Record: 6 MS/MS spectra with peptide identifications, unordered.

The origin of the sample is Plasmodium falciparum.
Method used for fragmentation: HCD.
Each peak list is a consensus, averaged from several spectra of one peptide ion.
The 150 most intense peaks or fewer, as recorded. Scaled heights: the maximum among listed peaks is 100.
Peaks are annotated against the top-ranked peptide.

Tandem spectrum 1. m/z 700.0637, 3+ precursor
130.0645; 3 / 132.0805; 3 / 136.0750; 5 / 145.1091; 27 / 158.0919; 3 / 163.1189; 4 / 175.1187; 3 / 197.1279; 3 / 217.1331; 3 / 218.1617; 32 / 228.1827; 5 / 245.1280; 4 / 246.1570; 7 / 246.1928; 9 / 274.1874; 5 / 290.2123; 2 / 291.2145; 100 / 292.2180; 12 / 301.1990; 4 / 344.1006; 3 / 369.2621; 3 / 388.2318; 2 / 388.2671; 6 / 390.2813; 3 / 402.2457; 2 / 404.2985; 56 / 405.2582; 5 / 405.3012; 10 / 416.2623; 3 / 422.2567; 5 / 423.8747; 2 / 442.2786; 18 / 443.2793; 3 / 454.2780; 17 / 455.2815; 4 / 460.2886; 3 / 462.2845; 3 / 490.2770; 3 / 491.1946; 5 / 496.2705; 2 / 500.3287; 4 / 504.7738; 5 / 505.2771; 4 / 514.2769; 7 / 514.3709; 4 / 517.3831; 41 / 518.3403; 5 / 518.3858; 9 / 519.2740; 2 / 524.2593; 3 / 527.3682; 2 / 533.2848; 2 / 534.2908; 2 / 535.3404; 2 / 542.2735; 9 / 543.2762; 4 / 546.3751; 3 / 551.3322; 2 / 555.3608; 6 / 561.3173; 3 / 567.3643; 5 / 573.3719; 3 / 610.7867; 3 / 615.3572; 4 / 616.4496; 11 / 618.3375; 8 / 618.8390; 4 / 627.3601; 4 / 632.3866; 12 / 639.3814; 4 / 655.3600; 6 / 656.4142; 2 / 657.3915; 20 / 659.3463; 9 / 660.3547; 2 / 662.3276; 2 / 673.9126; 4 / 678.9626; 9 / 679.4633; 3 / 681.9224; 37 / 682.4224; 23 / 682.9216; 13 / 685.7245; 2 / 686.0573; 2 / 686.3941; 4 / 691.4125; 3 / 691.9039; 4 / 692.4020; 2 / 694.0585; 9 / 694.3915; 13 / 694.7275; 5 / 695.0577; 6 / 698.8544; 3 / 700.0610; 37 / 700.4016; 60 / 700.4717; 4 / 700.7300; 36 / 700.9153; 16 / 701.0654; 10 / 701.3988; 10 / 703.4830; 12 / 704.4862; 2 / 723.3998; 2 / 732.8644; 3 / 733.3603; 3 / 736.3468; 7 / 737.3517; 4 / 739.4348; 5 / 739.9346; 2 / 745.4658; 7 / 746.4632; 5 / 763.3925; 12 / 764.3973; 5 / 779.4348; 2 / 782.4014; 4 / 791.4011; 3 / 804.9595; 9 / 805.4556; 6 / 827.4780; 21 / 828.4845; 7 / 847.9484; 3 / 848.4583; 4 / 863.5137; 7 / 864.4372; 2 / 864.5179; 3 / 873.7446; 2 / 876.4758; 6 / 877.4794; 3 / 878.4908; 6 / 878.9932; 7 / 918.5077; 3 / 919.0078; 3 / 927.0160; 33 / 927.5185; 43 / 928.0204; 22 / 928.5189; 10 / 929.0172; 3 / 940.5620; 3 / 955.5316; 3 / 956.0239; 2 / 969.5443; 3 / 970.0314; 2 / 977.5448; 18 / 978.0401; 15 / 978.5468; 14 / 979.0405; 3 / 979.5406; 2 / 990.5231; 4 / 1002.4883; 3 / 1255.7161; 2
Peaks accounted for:
- 145.1091: cleaved tag
- 217.1331: internal PF-CO
- 218.1617: a1
- 245.1280: internal PF
- 246.1570: b1
- 274.1874: y1-NH3
- 291.2145: y1
- 292.2180: y1 13C
- 388.2318: internal DK[iTRAQ4plex]
- 404.2985: y2
- 405.3012: y2 13C
- 462.2845: a3
- 490.2770: b3
- 491.1946: internal PFMD
- 500.3287: internal K[iTRAQ4plex]LN
- 504.7738: b6^2
- 505.2771: b6^2 13C
- 517.3831: y3
- 518.3858: y3 13C
- 519.2740: internal MDK[iTRAQ4plex]
- 561.3173: b7^2
- 615.3572: internal DK[iTRAQ4plex]LN
- 616.4496: y4
- 618.3375: b8^2
- 618.8390: b8^2 13C
- 660.3547: internal K[iTRAQ4plex]LNC[Carbamidomethyl]
- 681.9224: y9^2
- 682.4224: y9^2 13C
- 682.9216: y9^2 13C2
- 694.0585: prec-H2O^3
- 694.3915: prec-H2O^3 13C
- 694.7275: prec-H2O^3 13C2
- 695.0577: prec-H2O^3 13C3
- 700.0610: prec^3
- 700.4016: prec^3 13C
- 700.7300: prec^3 13C2
- 701.0654: prec^3 13C3
- 703.4830: y5
- 704.4862: y5 13C
- 732.8644: b10-H2O^2
- 733.3603: b10-H2O^2 13C
- 736.3468: b5
- 737.3517: b5 13C
- 739.4348: y10^2
- 739.9346: y10^2 13C
- 763.3925: internal PFMDK[iTRAQ4plex]
- 764.3973: internal PFMDK[iTRAQ4plex] 13C
- 782.4014: b11-H2O^2
- 791.4011: b11^2
- 804.9595: y11^2
- 805.4556: y11^2 13C
- 847.9484: b12^2
- 848.4583: b12^2 13C
- 863.5137: y6
- 864.5179: y6 13C
- 876.4758: internal PFMDK[iTRAQ4plex]L
- 877.4794: internal PFMDK[iTRAQ4plex]L 13C
- 878.4908: y12^2
- 878.9932: y12^2 13C
- 918.5077: y13-NH3^2
- 919.0078: y13-NH3^2 13C
- 927.0160: y13^2
- 927.5185: y13^2 13C
- 928.0204: y13^2 13C2
- 928.5189: y13^2 13C3
- 990.5231: b6-H2O
Suggested sequence: [iTRAQ4plex]-TPFMDK[iTRAQ4plex]LNC[Carbamidomethyl]SVLIK[iTRAQ4plex]
Match confidence: very strong
Explained intensity: 66%

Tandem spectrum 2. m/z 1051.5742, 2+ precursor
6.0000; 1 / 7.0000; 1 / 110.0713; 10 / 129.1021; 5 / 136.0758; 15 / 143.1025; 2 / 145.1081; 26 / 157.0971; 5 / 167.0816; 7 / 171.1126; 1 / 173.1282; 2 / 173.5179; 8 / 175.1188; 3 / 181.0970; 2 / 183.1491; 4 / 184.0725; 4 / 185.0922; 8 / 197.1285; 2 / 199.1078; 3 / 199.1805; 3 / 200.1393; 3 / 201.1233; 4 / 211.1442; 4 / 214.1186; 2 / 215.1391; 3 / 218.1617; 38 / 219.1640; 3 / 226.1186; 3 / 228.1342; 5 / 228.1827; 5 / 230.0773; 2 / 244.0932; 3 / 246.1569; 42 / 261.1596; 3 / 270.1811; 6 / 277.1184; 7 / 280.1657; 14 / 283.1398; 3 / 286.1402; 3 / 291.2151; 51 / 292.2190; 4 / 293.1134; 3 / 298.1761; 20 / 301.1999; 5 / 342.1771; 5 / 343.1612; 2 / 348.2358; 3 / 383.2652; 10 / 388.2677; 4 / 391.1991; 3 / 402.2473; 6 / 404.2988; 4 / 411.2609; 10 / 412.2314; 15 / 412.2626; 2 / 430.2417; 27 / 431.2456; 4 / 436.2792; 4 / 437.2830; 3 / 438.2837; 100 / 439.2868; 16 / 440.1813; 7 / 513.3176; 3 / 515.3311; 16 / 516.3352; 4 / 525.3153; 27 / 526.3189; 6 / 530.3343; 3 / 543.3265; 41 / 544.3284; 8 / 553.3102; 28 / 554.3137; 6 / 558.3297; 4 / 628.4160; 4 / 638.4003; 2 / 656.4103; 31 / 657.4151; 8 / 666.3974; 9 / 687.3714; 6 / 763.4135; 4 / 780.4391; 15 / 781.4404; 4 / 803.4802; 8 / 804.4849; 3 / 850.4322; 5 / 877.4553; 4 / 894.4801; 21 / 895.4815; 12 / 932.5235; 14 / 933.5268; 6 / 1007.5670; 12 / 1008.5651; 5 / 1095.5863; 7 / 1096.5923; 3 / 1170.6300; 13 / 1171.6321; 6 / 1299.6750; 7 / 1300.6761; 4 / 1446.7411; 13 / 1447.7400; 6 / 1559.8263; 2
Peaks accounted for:
- 136.0758: imm. Y
- 145.1081: cleaved tag
- 157.0971: internal PS-CO
- 167.0816: internal PS-H2O
- 173.1282: internal SL-CO
- 185.0922: internal PS
- 200.1393: internal IN-CO
- 201.1233: internal SL
- 218.1617: a1
- 219.1640: a1 13C
- 228.1342: internal IN
- 246.1569: b1
- 261.1596: internal IF
- 277.1184: internal FE
- 280.1657: internal PSL-H2O
- 291.2151: y1
- 292.2190: y1 13C
- 293.1134: internal EY
- 298.1761: internal PSL
- 342.1771: internal INN
- 343.1612: internal NID
- 391.1991: internal YIN
- 402.2473: a3
- 411.2609: internal PSLI
- 412.2314: b3-H2O
- 412.2626: internal PSLI 13C
- 430.2417: b3
- 431.2456: b3 13C
- 438.2837: y2
- 439.2868: y2 13C
- 440.1813: internal FEY
- 515.3311: a4
- 516.3352: a4 13C
- 525.3153: b4-H2O
- 526.3189: b4-H2O 13C
- 543.3265: b4
- 544.3284: b4 13C
- 553.3102: y3
- 554.3137: y3 13C
- 558.3297: internal PSLIF
- 628.4160: a5
- 638.4003: b5-H2O
- 656.4103: b5
- 657.4151: b5 13C
- 666.3974: y4
- 687.3714: internal PSLIFE
- 763.4135: y5-NH3
- 780.4391: y5
- 781.4404: y5 13C
- 803.4802: b6
- 804.4849: b6 13C
- 877.4553: y6-NH3
- 894.4801: y6
- 895.4815: y6 13C
- 932.5235: b7
- 933.5268: b7 13C
- 1007.5670: y7
- 1008.5651: y7 13C
- 1095.5863: b8
- 1096.5923: b8 13C
- 1170.6300: y8
- 1171.6321: y8 13C
- 1299.6750: y9
- 1300.6761: y9 13C
- 1446.7411: y10
- 1447.7400: y10 13C
- 1559.8263: y11
Suggested sequence: [iTRAQ4plex]-TPSLIFEYINNIDFK[iTRAQ4plex]
Match confidence: very strong
Explained intensity: 87%

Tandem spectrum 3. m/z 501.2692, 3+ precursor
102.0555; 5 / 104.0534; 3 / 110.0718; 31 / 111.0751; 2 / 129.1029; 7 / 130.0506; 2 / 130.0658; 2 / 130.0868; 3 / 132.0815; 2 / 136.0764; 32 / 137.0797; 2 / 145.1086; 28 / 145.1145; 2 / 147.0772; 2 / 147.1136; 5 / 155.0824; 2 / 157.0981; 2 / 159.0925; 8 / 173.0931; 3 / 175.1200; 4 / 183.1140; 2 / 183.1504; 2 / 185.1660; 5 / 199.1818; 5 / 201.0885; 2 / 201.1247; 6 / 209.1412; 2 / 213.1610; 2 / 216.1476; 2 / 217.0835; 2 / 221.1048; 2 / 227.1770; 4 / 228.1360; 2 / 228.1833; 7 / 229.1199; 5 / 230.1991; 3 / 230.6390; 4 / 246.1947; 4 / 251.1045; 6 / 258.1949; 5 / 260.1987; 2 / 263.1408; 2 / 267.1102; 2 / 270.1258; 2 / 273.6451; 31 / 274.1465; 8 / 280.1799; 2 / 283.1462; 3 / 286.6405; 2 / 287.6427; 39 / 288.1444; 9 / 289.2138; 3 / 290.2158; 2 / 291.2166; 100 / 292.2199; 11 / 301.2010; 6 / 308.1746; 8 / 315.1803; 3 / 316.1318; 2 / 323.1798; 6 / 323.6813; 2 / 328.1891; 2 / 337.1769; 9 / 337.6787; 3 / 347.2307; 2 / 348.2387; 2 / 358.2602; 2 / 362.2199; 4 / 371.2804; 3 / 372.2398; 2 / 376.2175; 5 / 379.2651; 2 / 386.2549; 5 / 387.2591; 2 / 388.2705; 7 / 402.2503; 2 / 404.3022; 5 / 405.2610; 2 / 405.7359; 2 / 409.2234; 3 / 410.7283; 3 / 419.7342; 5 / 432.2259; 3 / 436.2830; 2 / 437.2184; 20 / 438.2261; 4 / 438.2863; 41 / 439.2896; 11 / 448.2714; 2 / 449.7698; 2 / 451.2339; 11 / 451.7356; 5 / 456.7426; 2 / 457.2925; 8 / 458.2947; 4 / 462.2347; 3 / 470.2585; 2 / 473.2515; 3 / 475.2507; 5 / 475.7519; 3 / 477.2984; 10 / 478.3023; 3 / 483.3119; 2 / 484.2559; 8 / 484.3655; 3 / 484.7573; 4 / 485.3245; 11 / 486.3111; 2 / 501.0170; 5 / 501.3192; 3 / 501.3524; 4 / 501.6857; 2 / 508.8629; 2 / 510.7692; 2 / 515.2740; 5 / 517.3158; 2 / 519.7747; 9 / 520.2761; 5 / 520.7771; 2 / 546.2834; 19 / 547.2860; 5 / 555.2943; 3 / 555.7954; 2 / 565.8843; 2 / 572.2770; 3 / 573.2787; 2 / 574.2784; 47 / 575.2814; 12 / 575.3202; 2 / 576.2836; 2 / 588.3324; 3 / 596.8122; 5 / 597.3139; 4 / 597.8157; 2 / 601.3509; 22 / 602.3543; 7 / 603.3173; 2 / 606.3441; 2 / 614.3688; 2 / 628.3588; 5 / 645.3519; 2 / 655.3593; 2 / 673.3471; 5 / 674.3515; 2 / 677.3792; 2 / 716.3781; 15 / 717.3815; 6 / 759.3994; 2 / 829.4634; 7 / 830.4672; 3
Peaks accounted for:
- 102.0555: imm. E
- 110.0718: imm. H
- 111.0751: imm. H 13C
- 136.0764: imm. Y
- 137.0797: imm. Y 13C
- 145.1086: cleaved tag
- 185.1660: internal VL-CO
- 201.1247: internal LD-CO
- 213.1610: internal VL
- 229.1199: internal LD
- 267.1102: internal EH
- 280.1799: a1
- 287.6427: b3^2
- 288.1444: b3^2 13C
- 291.2166: y1
- 292.2199: y1 13C
- 308.1746: b1
- 328.1891: internal VLD
- 337.1769: b4^2
- 337.6787: b4^2 13C
- 409.2234: a2
- 437.2184: b2
- 438.2261: b2 13C
- 438.2863: y2
- 439.2896: y2 13C
- 451.2339: b6^2
- 451.7356: b6^2 13C
- 546.2834: a3
- 547.2860: a3 13C
- 574.2784: b3
- 575.2814: b3 13C
- 576.2836: b3 13C2
- 601.3509: y3
- 602.3543: y3 13C
- 645.3519: a4
- 673.3471: b4
- 674.3515: b4 13C
- 716.3781: y4
- 717.3815: y4 13C
- 829.4634: y5
- 830.4672: y5 13C
Suggested sequence: [iTRAQ4plex]-YEHVLDYFK[iTRAQ4plex]
Match confidence: very strong
Explained intensity: 58%

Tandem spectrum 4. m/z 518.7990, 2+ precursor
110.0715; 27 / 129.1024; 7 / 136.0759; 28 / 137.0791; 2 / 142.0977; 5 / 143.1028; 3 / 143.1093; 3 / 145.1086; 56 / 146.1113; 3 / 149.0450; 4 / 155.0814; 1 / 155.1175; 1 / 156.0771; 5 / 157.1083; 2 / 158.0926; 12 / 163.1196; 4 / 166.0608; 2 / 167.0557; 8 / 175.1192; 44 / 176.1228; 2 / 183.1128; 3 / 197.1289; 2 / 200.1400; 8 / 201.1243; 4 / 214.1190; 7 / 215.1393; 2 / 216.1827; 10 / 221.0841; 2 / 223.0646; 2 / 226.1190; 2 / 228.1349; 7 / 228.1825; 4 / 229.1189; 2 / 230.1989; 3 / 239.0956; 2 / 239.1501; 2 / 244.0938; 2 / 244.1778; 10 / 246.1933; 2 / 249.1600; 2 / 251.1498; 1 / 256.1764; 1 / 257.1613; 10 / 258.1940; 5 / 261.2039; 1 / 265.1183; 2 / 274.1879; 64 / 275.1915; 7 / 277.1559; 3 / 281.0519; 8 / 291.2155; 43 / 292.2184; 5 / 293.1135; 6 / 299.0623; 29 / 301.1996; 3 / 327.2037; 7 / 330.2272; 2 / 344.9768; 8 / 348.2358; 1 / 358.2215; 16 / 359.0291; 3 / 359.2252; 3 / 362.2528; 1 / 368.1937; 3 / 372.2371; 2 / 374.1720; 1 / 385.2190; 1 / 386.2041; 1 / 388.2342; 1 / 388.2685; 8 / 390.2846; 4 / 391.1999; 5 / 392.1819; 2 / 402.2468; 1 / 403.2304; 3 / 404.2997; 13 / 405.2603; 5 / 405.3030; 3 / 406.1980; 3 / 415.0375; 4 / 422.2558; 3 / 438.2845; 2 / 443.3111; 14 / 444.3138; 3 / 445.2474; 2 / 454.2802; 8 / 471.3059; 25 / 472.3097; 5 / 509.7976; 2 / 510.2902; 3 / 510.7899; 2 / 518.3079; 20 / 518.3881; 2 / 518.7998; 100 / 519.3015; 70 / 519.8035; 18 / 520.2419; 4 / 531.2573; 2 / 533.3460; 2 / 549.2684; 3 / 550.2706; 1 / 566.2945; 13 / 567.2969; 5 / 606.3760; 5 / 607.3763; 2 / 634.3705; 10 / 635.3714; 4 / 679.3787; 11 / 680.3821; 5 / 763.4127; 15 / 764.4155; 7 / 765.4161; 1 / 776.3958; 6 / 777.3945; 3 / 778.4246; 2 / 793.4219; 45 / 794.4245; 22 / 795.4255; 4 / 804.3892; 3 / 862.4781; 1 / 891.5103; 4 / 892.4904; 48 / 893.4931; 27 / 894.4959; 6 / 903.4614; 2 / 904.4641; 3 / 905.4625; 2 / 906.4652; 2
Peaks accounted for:
- 136.0759: imm. Y
- 137.0791: imm. Y 13C
- 145.1086: cleaved tag
- 146.1113: cleaved tag 13C
- 157.1083: y1-H2O
- 158.0926: y1-NH3
- 175.1192: y1
- 176.1228: y1 13C
- 200.1400: internal NL-CO
- 201.1243: internal EV-CO
- 216.1827: a1
- 228.1349: internal NL
- 229.1189: internal EV
- 244.1778: b1
- 249.1600: internal LY-CO
- 256.1764: y2-H2O
- 257.1613: y2-NH3
- 265.1183: internal YE-CO
- 274.1879: y2
- 275.1915: y2 13C
- 277.1559: internal LY
- 293.1135: internal YE
- 330.2272: a2
- 358.2215: b2
- 359.2252: b2 13C
- 374.1720: internal YEV-H2O
- 385.2190: y3-H2O
- 386.2041: y3-NH3
- 391.1999: internal NLY
- 392.1819: internal YEV
- 403.2304: y3
- 406.1980: internal LYE
- 443.3111: a3
- 444.3138: a3 13C
- 454.2802: b3-NH3
- 471.3059: b3
- 472.3097: b3 13C
- 509.7976: prec-H2O^2
- 510.2902: prec-NH3^2
- 510.7899: prec-NH3^2 13C
- 518.7998: prec^2
- 519.3015: prec^2 13C
- 519.8035: prec^2 13C2
- 520.2419: internal NLYE
- 549.2684: y4-NH3
- 550.2706: y4-NH3 13C
- 566.2945: y4
- 567.2969: y4 13C
- 606.3760: a4
- 607.3763: a4 13C
- 634.3705: b4
- 635.3714: b4 13C
- 679.3787: y5
- 680.3821: y5 13C
- 763.4127: b5
- 764.4155: b5 13C
- 765.4161: b5 13C2
- 776.3958: y6-NH3
- 777.3945: y6-NH3 13C
- 793.4219: y6
- 794.4245: y6 13C
- 795.4255: y6 13C2
- 862.4781: b6
Suggested sequence: [iTRAQ4plex]-VNLYEVR
Match confidence: very strong
Explained intensity: 65%

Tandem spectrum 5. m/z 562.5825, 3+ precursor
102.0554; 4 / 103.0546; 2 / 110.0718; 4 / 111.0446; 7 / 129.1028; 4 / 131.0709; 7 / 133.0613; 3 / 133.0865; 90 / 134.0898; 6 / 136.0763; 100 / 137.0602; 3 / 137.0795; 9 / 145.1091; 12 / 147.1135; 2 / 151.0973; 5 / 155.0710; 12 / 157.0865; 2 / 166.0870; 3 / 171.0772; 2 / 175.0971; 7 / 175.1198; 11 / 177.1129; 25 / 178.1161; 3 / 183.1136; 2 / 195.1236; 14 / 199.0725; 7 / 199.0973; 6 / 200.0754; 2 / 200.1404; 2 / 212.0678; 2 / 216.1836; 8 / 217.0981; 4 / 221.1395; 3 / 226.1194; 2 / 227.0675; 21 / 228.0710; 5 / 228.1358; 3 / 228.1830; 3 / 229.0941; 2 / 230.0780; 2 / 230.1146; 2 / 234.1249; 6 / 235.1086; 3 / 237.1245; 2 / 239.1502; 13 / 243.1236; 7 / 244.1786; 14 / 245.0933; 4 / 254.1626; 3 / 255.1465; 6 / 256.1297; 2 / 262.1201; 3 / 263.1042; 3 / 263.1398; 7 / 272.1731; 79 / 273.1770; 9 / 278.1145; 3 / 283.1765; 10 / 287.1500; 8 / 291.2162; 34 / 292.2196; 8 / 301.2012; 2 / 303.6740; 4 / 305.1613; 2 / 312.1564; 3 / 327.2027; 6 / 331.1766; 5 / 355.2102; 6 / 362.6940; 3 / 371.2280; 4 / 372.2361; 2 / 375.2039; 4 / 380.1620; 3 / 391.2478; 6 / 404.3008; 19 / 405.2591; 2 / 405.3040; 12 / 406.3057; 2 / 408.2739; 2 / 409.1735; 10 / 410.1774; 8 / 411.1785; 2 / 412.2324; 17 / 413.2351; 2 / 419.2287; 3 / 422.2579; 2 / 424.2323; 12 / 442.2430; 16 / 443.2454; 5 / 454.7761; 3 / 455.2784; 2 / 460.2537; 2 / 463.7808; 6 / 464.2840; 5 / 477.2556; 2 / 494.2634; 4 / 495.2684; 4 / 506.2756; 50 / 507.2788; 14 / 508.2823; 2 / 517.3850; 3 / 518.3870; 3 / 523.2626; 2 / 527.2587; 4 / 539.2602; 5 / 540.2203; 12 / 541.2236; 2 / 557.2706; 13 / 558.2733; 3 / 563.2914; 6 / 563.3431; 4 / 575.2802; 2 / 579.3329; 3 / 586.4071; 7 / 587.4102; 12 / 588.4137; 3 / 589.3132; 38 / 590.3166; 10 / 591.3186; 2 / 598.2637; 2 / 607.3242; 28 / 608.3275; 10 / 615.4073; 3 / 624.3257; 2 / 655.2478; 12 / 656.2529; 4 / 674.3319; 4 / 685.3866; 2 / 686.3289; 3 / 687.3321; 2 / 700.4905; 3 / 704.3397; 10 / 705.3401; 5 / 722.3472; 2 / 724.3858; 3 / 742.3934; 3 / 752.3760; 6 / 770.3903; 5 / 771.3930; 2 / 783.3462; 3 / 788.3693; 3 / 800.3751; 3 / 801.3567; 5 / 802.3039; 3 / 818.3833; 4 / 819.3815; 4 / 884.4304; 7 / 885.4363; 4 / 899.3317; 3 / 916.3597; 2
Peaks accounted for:
- 136.0763: imm. Y
- 137.0795: imm. Y 13C
- 145.1091: cleaved tag
- 175.1198: y1
- 216.1836: a1
- 234.1249: internal NF-CO
- 235.1086: internal FD-CO
- 244.1786: b1
- 254.1626: y2-H2O
- 255.1465: y2-NH3
- 262.1201: internal NF
- 263.1042: internal FD
- 272.1731: y2
- 273.1770: y2 13C
- 278.1145: internal YN
- 355.2102: y3-H3PO4
- 391.2478: b2
- 442.2430: y4-H3PO4
- 443.2454: y4-H3PO4 13C
- 506.2756: b3
- 507.2788: b3 13C
- 508.2823: b3 13C2
- 540.2203: y4
- 541.2236: y4 13C
- 557.2706: y5-H3PO4
- 558.2733: y5-H3PO4 13C
- 579.3329: a4
- 589.3132: b4-H2O
- 590.3166: b4-H2O 13C
- 591.3186: b4-H2O 13C2
- 607.3242: b4
- 608.3275: b4 13C
- 655.2478: y5
- 656.2529: y5 13C
- 704.3397: y6-H3PO4
- 705.3401: y6-H3PO4 13C
- 742.3934: a5
- 752.3760: b5-H2O
- 770.3903: b5
- 771.3930: b5 13C
- 818.3833: y7-H3PO4
- 819.3815: y7-H3PO4 13C
- 884.4304: b6
- 885.4363: b6 13C
- 899.3317: y7-NH3
- 916.3597: y7
Suggested sequence: [iTRAQ4plex]-VFDTYNFDST[Phospho]PR
Match confidence: strong
Explained intensity: 47%

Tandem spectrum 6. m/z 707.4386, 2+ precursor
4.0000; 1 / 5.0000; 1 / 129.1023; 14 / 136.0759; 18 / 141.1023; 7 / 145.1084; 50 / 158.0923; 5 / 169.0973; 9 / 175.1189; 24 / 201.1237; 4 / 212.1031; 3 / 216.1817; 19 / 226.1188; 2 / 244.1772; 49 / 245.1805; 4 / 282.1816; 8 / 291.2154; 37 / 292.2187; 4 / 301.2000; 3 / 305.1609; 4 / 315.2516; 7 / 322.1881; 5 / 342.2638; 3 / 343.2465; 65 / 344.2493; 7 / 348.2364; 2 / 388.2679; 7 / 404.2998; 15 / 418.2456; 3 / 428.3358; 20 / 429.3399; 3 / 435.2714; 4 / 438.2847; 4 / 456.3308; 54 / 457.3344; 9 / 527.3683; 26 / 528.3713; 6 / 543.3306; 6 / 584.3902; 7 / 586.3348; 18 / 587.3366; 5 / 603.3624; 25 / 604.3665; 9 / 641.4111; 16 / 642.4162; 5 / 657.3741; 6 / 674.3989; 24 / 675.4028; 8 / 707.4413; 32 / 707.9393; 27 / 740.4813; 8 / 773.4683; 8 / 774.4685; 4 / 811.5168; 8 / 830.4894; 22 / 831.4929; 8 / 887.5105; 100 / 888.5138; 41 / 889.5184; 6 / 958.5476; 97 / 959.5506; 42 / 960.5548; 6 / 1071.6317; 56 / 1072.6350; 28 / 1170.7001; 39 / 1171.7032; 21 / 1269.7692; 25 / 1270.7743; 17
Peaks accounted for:
- 141.1023: internal AP-CO
- 145.1084: cleaved tag
- 158.0923: y1-NH3
- 169.0973: internal AP
- 175.1189: y1
- 216.1817: a1
- 244.1772: b1
- 245.1805: b1 13C
- 282.1816: internal PAL
- 305.1609: y2-NH3
- 315.2516: a2
- 322.1881: y2
- 343.2465: b2
- 344.2493: b2 13C
- 418.2456: y3-NH3
- 428.3358: a3
- 429.3399: a3 13C
- 435.2714: y3
- 456.3308: b3
- 457.3344: b3 13C
- 527.3683: b4
- 528.3713: b4 13C
- 584.3902: b5
- 586.3348: y5-NH3
- 587.3366: y5-NH3 13C
- 603.3624: y5
- 604.3665: y5 13C
- 641.4111: b6
- 642.4162: b6 13C
- 657.3741: y6-NH3
- 674.3989: y6
- 675.4028: y6 13C
- 707.4413: prec^2
- 707.9393: prec^2 13C
- 740.4813: b7
- 773.4683: y7
- 774.4685: y7 13C
- 811.5168: b8
- 830.4894: y8
- 831.4929: y8 13C
- 887.5105: y9
- 888.5138: y9 13C
- 889.5184: y9 13C2
- 958.5476: y10
- 959.5506: y10 13C
- 960.5548: y10 13C2
- 1071.6317: y11
- 1072.6350: y11 13C
- 1170.7001: y12
- 1171.7032: y12 13C
Suggested sequence: [iTRAQ4plex]-VVLAGGVAPALFR
Match confidence: very strong
Explained intensity: 87%